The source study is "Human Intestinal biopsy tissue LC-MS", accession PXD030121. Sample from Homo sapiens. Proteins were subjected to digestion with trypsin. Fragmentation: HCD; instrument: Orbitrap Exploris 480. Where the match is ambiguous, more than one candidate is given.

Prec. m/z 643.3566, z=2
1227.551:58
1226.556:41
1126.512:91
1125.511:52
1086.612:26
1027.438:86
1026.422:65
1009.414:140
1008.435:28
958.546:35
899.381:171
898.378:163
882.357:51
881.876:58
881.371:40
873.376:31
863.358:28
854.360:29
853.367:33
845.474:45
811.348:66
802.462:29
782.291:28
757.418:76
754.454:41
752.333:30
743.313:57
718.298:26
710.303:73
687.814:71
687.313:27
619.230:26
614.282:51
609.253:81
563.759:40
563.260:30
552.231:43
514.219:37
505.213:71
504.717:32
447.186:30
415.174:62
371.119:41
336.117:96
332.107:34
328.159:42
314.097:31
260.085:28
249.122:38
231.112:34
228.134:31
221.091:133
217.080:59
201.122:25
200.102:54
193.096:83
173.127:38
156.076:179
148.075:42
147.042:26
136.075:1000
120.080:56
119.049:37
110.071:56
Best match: no confident match